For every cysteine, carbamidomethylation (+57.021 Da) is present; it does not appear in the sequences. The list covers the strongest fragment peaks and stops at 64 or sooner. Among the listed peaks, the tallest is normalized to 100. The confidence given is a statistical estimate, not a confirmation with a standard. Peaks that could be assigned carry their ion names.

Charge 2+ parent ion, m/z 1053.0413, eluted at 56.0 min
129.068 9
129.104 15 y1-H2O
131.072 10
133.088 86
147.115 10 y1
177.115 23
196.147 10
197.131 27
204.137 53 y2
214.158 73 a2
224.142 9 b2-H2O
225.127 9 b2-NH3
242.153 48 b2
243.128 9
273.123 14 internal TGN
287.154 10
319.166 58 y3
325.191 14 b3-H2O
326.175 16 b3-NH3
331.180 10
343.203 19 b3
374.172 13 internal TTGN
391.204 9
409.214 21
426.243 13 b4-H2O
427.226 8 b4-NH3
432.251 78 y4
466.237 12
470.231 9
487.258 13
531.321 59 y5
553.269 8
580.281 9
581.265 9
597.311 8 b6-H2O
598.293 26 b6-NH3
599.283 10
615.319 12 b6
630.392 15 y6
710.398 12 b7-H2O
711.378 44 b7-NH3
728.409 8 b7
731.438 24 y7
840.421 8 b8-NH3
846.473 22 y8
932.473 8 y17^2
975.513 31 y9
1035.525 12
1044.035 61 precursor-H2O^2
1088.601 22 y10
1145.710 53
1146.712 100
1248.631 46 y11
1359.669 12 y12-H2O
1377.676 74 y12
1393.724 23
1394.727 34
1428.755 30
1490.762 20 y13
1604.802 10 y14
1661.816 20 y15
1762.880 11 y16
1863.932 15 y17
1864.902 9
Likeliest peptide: QITTGNIECLEDTVVLDGK (very strong)
PTMs: only the fixed ones; Elemental formula: C88H149N23O34S; Calculated monoisotopic mass: 2104.0358 Da; Mass error: +15.3 ppm; Cleavages seen: 17 of 18; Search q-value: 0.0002; From protein: N-acetylglucosamine-6-phosphate deacetylase (nagA, A0A7Z8CXP8); Position in protein: 26-44; Taxon: Carnobacterium divergens; Precursor neutral mass: 2104.068 Da; Order not fixed by the main ion series: Q1-I2

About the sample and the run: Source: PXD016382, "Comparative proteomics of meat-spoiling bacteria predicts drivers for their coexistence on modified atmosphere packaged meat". Cleavage enzyme: trypsin. Setup: Q Exactive HF-X, HCD.